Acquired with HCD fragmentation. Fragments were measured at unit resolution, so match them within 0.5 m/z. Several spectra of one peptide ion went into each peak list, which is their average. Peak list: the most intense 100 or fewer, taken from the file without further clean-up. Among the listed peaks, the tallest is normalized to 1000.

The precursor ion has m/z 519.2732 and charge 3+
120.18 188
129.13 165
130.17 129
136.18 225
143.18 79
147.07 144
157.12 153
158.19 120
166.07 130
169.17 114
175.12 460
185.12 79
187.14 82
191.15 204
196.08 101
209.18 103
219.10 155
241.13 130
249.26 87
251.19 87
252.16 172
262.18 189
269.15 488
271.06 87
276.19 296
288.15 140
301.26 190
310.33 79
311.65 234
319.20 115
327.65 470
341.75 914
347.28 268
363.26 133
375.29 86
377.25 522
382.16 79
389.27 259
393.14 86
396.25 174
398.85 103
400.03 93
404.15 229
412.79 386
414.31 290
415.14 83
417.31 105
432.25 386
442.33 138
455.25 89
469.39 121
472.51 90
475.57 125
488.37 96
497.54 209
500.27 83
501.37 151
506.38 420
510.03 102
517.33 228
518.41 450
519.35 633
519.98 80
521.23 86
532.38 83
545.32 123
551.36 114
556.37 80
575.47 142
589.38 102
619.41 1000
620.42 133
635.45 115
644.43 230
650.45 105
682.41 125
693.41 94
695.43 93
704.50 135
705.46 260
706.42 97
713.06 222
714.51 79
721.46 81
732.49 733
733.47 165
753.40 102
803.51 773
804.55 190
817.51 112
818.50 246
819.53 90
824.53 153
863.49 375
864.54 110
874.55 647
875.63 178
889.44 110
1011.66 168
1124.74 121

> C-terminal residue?
R, arginine.

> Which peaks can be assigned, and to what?
- y1 +R, 175.12
- y2 +L, 288.15
- y3 +T, 389.27
- y5 +TE, 619.41
- y5^2, 310.33
- y6 +L, 732.49
- y7 +A, 803.51
- y8 +A, 874.55
- y9 +H, 1011.66
- y9^2, 506.38
- y10 +L, 1124.74
- y11^2 +Y, 644.43
- y12^2 +H, 713.06
- b2 +MH, 269.15
- b3 +Y, 432.25
- b4 +L, 545.32
- b5^2 +H, 341.75
- b6 +A, 753.40
- b6^2, 377.25
- b7 +A, 824.53
- b7^2, 412.79
- b8^2 +L, 469.39
- y1-18, 157.12
- y6-18, 714.51
- a2, 241.13
- b5 or b12-18^2, 682.41
- Imm-Y, 136.18
- y5+i, 620.42
- y6+i, 733.47
- y7+i, 804.55
- y8+i, 875.63

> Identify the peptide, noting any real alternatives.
{"MHYLHAALTETLR": "99%"}

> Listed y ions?
y1, y2, y3, y5, y6, y7, y8, y9, y10, y11 and y12.